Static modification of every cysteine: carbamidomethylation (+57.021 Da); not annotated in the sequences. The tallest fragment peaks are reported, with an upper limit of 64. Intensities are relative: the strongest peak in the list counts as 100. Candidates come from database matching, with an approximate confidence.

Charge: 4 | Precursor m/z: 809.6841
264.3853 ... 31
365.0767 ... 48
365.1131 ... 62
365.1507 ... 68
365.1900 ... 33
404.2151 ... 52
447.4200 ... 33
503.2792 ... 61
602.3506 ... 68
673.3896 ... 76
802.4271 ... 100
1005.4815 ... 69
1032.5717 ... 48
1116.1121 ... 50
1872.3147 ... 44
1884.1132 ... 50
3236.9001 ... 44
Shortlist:
- SIGINSFGASAPAPLLYKEFGITVEAVVDAAK [60%]
Fragment matches:
802.4271 → y8
673.3896 → y7
1005.4815 → b11
602.3506 → y6
503.2792 → y5
404.2151 → y4
1116.1121 → y21²⁺

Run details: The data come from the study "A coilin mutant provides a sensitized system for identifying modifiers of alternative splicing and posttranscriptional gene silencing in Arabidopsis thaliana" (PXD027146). The material is from Arabidopsis thaliana. Conditions of this sample: strain: Col-0; material: seedlings; time: 2 weeks old. The digest was prepared with trypsin. Measured on Q Exactive (HCD).